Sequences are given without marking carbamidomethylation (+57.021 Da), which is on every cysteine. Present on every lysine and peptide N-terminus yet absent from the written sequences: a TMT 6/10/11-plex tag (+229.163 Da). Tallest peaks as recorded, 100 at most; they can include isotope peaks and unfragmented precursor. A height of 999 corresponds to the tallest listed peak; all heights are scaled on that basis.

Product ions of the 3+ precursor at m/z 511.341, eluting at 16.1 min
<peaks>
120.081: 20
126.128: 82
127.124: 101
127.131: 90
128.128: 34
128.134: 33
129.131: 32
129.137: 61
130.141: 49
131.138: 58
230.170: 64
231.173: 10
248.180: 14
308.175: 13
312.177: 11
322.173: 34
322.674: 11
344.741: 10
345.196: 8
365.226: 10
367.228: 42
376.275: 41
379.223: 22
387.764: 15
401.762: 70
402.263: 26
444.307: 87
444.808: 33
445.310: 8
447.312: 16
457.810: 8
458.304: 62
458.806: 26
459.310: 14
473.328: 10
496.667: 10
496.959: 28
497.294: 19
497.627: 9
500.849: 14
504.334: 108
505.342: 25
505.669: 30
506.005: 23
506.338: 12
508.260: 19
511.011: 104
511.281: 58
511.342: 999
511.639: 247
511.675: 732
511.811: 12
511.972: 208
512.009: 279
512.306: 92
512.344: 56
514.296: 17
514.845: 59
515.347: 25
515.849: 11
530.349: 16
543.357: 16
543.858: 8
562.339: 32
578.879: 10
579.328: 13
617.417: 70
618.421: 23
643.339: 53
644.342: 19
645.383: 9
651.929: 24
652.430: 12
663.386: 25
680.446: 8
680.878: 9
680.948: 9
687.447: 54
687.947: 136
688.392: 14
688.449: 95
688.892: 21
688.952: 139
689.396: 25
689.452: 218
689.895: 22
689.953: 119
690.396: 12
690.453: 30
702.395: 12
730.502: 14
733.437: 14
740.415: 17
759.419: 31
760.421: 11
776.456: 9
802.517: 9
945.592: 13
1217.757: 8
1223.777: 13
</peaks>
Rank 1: KTNILGAK [firm, 99%]
Theoretical neutral mass: 1531.0066 Da
Explained intensity: 58%
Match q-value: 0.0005
Taxon: Chaetomium thermophilum
Order not fixed by the main ion series: none
Fragment matches: 376.28 y1; 447.31 y2; 504.33 y3; 617.42 y4; 730.50 y5; 945.59 y7; 344.74 b2^2; 802.52 b3; 401.76 b3^2; 458.30 b4^2; 514.85 b5^2; 543.36 b6^2; 578.88 b7^2; 505.67 prec-NH3^3; 511.34 prec^3; 230.17 cleaved tag; 126.13 reporter; 127.12 reporter; 127.13 reporter; 128.13 reporter; 128.13 reporter; 129.13 reporter; 129.14 reporter; 130.14 reporter; 131.14 reporter; 231.17 cleaved tag iso1; 402.26 b3^2 iso1; 458.81 b4^2 iso1; 459.31 b4^2 iso2; 505.34 y3 iso1; 506.01 prec-NH3^3 iso1; 506.34 prec-NH3^3 iso2; 511.68 prec^3 iso1; 512.01 prec^3 iso2; 512.34 prec^3 iso3; 515.35 b5^2 iso1; 515.85 b5^2 iso2; 543.86 b6^2 iso1; 618.42 y4 iso1

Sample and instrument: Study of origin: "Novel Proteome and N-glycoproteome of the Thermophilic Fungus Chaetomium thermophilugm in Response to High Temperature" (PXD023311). Sample: Thermochaetoides thermophila. Recorded for this sample: strain: CGMCC 3.17990; material: mycelium; medium: CCM medium; time: 3 days growth; temperature: 30, 50 and 55 °C mixed in one TMT set; fraction: 16. The protease here was trypsin. The measurements used Q Exactive Plus as the mass spectrometer and HCD for fragmentation.